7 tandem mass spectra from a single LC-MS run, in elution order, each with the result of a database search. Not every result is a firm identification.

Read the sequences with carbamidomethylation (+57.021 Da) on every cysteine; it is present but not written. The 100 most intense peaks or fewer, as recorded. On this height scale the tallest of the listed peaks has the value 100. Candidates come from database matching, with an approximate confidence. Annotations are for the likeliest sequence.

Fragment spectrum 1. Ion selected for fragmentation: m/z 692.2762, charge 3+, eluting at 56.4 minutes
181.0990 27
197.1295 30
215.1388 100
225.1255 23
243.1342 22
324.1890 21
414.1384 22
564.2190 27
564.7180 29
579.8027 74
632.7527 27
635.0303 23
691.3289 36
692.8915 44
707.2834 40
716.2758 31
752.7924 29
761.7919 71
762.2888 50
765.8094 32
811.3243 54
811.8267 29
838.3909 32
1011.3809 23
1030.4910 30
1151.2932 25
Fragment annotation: no assignments
Likeliest peptide: no peptide assigned

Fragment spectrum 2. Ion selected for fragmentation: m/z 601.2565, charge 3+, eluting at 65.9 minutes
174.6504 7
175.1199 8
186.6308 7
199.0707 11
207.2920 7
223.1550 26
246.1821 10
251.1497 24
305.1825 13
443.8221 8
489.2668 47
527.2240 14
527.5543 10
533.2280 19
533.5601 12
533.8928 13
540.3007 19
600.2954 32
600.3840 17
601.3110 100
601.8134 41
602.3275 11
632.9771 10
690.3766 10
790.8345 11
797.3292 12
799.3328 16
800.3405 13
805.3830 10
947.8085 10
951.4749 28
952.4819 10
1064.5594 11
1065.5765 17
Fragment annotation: no assignments
Likeliest peptide: no peptide assigned

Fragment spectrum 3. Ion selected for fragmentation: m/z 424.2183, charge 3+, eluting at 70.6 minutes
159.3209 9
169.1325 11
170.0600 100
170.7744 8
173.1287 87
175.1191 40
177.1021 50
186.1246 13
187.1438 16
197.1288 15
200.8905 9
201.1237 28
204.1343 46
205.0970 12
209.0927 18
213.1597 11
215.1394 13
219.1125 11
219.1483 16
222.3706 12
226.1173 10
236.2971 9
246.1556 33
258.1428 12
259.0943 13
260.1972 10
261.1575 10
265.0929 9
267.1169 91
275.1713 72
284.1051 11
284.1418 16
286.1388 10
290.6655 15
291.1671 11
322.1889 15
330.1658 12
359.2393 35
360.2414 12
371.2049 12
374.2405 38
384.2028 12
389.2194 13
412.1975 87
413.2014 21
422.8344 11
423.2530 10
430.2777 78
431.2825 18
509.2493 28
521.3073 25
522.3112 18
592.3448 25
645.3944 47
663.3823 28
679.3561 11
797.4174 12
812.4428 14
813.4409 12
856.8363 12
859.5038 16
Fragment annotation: no assignments
Likeliest peptide: not identified

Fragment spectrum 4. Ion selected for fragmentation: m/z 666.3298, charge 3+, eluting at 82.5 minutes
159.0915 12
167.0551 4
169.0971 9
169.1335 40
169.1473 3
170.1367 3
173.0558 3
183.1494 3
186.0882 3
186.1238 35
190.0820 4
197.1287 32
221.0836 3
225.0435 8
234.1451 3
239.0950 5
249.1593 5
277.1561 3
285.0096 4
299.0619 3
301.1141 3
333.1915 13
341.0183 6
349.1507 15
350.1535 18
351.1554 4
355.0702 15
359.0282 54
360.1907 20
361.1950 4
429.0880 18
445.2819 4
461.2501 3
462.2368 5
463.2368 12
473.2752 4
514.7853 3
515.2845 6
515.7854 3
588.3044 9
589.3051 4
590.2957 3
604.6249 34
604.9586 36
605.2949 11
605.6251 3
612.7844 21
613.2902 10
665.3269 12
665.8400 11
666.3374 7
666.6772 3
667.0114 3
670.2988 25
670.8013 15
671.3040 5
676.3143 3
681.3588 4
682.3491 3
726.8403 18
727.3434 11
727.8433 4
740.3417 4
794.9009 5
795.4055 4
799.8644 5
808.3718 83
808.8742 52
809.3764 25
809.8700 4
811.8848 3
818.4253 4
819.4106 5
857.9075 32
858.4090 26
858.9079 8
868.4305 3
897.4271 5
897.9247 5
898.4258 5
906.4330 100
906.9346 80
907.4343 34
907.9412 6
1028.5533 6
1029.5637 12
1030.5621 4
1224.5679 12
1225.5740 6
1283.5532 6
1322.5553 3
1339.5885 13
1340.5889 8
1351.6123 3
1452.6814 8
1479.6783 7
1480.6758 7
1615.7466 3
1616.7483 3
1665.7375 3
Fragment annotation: no assignments
Likeliest peptide: unidentified

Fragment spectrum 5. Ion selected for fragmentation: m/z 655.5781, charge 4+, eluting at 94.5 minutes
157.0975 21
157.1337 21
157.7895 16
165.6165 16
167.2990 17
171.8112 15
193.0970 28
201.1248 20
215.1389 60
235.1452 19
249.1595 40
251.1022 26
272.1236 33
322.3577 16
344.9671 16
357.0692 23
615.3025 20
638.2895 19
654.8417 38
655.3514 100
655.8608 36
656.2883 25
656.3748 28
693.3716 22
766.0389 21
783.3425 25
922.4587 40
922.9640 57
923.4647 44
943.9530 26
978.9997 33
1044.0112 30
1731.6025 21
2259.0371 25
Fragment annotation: 693.3716: y12(2+); 922.4587: y16(2+); 615.3025: y16(3+); 978.9997: y17(2+) +I; 157.0975: b2 +GV; 272.1236: b3 +D; 922.9640: y16(2+) M+1; 923.4647: y16(2+) M+2
Likeliest peptide: GVDYVEITDQNLNPKETVEKGDR, probability 0.60

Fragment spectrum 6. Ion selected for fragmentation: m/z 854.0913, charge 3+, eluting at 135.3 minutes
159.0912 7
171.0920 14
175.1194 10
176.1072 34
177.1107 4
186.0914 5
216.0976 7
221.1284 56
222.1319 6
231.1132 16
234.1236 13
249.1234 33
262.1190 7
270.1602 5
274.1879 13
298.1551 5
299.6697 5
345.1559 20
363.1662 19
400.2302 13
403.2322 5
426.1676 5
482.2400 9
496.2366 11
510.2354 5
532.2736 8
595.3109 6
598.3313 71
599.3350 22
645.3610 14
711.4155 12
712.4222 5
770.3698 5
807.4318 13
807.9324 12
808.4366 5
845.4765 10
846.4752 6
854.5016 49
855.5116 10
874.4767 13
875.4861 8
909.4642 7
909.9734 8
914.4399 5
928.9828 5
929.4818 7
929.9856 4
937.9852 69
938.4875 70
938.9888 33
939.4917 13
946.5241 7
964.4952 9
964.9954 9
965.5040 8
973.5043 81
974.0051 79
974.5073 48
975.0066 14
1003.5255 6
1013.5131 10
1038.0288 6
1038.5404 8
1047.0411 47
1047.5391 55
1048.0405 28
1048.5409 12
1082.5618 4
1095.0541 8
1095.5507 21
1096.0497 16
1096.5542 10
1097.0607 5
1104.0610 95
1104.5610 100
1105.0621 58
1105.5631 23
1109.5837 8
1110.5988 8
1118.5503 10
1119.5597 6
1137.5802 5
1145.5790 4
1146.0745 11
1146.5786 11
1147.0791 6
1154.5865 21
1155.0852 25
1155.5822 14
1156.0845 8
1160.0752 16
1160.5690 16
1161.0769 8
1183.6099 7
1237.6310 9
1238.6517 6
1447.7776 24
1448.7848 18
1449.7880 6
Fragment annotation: no assignments
Likeliest peptide: unknown

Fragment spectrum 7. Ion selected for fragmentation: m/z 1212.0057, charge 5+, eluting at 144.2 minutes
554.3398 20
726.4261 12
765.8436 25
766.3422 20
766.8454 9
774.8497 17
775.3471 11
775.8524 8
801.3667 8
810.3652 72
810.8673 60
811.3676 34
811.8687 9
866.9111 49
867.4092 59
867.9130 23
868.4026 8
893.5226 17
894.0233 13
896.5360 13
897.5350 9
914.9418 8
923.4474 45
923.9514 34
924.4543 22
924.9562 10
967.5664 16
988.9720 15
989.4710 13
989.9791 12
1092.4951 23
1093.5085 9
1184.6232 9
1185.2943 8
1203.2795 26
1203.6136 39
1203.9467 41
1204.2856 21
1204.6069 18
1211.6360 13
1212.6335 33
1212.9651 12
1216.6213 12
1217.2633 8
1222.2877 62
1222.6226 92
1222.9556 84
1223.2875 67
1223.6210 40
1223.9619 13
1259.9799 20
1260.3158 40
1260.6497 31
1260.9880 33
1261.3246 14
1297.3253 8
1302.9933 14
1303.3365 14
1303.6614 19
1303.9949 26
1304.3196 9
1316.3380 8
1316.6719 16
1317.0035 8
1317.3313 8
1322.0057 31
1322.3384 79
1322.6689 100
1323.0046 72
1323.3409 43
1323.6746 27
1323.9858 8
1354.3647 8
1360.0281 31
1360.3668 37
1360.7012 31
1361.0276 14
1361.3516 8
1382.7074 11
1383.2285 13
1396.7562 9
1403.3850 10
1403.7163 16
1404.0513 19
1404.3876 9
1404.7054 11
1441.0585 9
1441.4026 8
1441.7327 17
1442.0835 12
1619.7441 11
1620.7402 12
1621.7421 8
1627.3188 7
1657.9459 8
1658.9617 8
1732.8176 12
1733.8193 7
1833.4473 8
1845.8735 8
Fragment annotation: no assignments
Likeliest peptide: unknown

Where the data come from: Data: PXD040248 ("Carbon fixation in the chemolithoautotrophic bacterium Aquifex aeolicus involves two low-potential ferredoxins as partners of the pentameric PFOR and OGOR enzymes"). Taxonomy: Aquifex aeolicus. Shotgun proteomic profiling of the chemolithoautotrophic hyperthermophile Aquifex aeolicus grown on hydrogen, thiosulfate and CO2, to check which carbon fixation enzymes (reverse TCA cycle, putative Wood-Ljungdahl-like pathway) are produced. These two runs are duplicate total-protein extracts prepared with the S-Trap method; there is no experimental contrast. Conditions of this sample: strain: VF5; material: cells; medium: SME mineral medium with H2/CO2 and thiosulfate; time: late exponential phase; extract: soluble fraction. Digested with trypsin. Which instrument and fragmentation? Q Exactive and HCD.